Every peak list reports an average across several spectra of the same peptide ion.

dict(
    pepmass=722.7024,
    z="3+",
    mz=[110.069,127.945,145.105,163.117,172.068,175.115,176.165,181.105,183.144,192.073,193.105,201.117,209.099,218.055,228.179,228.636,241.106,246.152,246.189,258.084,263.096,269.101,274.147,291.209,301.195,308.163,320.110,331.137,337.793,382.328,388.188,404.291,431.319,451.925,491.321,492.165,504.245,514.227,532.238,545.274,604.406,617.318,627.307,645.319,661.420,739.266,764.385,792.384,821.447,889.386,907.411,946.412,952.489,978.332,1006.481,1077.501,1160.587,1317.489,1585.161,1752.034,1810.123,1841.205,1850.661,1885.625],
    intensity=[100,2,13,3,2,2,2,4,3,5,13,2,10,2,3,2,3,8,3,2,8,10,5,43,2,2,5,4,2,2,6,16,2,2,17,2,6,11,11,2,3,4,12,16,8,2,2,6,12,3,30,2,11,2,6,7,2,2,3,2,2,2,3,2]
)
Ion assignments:
imm(H) 110.069
y1 291.209
b7 907.411
y3 491.321
b5 645.319
y2 404.291
cleaved tag 145.105
y6 821.447
b5-H2O 627.307
b4-H2O 514.227
b4 532.238
y7 952.489
int. AH 209.099
int. HM 269.101
int. FD 263.096
y5 661.420
a1 246.152
b9 1077.501
b8 1006.481
b6 792.384
a4 504.245
b2 388.188
b1 274.147
int. C[+57.0215]GL 331.137
int. AH-CO 181.105
a5 617.318
y4 604.406
int. HM-CO 241.106
int. VAH 308.163
a6 764.385
int. SL 201.117
y8²⁺ 545.274
int. NG 172.068
y9 1160.587
int. C[+57.0215]G 218.055
Candidate peptides:
* [+144.1021]-ENGSLFDVAHMC[+57.0215]GLSLK[+144.1021] [99%]
Mods: an iTRAQ 4-plex tag on the N-terminus, carbamidomethylation on C12 and an iTRAQ 4-plex tag on K17
Formula: C88[13C]6H152N24[15N]2O28S2
Calculated monoisotopic mass: 2165.0853 Da
Bond coverage: 15 of 16
From protein: Aminomethyltransferase, mitochondrial (GDCST, O65396)
Species: Arabidopsis thaliana

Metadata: Species of origin: Arabidopsis thaliana. Fragmented by HCD.